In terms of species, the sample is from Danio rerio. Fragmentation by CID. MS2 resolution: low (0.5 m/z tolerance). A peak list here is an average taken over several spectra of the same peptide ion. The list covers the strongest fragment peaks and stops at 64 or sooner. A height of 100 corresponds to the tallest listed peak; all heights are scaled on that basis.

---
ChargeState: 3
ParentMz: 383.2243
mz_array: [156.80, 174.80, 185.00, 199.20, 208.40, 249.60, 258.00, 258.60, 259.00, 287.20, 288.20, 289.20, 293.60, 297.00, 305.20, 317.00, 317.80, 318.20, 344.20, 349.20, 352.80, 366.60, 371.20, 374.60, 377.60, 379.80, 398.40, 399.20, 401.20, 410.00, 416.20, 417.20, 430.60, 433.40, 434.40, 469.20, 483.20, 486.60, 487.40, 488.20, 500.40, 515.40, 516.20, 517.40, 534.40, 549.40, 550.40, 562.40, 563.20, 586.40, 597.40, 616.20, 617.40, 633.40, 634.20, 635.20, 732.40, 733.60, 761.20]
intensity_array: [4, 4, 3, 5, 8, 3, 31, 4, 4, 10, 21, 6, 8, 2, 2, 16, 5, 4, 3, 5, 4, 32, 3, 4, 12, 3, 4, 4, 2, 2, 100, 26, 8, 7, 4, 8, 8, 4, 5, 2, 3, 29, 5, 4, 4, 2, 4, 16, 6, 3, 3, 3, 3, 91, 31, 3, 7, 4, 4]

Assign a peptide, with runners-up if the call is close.
RFEEAVKLR, 99%

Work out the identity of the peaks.
416.20 → y3
633.40 → b5
366.60 → b6++
258.00 → y4++
515.40 → y4
417.20 → y3 isotope
288.20 → y2
317.00 → b5++
562.40 → b4
377.60 → precursor-H2O+++
287.20 → b2-NH3
430.60 → b7++
732.40 → b6
733.60 → b6 isotope
586.40 → y5